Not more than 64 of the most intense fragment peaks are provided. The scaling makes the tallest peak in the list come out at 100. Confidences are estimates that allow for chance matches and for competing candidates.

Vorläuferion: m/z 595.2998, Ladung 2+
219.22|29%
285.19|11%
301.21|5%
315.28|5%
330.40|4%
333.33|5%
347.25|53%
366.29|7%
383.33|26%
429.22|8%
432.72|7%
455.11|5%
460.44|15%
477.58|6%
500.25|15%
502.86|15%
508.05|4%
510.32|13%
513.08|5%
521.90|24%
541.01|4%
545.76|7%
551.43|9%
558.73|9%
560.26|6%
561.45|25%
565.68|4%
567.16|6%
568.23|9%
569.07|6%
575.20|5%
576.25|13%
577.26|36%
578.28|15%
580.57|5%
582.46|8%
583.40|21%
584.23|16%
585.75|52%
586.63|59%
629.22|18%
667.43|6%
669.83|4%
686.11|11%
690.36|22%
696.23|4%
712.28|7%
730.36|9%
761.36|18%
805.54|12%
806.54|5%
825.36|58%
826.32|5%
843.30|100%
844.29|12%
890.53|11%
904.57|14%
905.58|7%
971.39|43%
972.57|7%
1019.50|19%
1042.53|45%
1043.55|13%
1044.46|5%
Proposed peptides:
#1 VAEEAETIKAE	0.99
Modifications: none; Chemical formula: C50H84N12O21; Precursor error: -2.0 ppm; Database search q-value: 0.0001; Neutral mass: 1188.585 Da
Ions assigned: 219.22: y2 | 347.25: y3 | 460.44: y4 | 561.45: y5 | 690.36: y6 | 761.36: y7 | 890.53: y8 | 1019.50: y9 | 510.32: y9++ | 545.76: y10++ | 429.22: b4 | 500.25: b5 | 629.22: b6 | 730.36: b7 | 843.30: b8 | 971.39: b9 | 1042.53: b10 | 521.90: b10++ | 712.28: b7-H2O | 825.36: b8-H2O | 586.63: p-H2O++ | 826.32: b8-H2O isotope | 844.29: b8 isotope | 972.57: b9 isotope | 1043.55: b10 isotope

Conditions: The study covers Bathymodiolus thermophilus and Bathymodiolus azoricus. Experimental condition: material: gill tissue. Enzymatic digestion was performed using trypsin. Fragment tolerance: 0.5 m/z.